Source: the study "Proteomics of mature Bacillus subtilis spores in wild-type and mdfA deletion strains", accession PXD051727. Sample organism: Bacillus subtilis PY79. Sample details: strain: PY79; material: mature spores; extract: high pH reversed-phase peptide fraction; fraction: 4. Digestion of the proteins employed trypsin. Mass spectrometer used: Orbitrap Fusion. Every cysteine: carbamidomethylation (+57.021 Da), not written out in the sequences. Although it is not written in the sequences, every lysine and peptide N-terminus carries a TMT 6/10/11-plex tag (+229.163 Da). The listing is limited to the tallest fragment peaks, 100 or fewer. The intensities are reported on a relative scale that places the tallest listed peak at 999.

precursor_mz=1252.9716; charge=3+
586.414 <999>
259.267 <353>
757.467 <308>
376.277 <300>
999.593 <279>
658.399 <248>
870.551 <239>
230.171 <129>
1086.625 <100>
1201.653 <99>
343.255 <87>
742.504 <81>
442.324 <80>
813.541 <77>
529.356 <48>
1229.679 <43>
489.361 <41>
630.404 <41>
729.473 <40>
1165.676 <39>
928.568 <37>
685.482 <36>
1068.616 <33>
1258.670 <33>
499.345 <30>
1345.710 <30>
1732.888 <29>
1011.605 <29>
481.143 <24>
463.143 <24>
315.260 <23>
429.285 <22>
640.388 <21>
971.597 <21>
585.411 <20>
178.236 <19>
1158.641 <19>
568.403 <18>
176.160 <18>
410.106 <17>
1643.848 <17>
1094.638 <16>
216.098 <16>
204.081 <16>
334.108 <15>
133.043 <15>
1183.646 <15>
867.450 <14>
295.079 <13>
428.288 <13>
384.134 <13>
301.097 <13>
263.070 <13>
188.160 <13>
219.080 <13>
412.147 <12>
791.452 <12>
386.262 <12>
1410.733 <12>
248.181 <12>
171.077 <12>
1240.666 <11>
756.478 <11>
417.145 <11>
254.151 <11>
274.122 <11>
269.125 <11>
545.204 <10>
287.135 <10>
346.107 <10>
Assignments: y1 376.277, y2 489.361, y3 586.414, y4 685.482, y5 742.504, y6 813.541, y7 928.568, b1 343.255, b2 442.324, b3 529.356, b4 658.399, b5 757.467, b6 870.551, b7 999.593, b8 1086.625, y3-H2O 568.403, y8-CH4SO 1011.605, y9-CH4SO 1158.641, y10-CH4SO 1229.679, b4-H2O 640.388, b8-H2O 1068.616, b9-NH3 1183.646, b10-NH3 1240.666, b14-NH3 1643.848, a1 315.260, a4 630.404, a5 729.473, a7 971.597, int. SQ 216.098, int. AM(+15.99) 219.080, int. GVP 254.151, int. M(+15.99)D 263.070, int. SQA-H2O 269.125, int. IC 274.122, int. SQA 287.135, int. M(+15.99)M(+15.99) 295.079, int. M(+15.99)DA 334.108, int. M(+15.99)M(+15.99)D 410.106, int. AM(+15.99)M(+15.99)D 481.143, immonium C(cam) 133.043, whole tag 230.171
Match: LVSEVLESNGSTSQASICASTLAM(+15.99)M(+15.99)DAGVPIK - 90%
Mods: oxidation on M24 and oxidation on M25; Formula: C152[13C]8H272N38[15N]2O56S3; Mass error: -2.9 ppm; Explained intensity: 79%; Bonds covered: 15 of 31; Protein: Polyribonucleotide nucleotidyltransferase (pnp, P50849)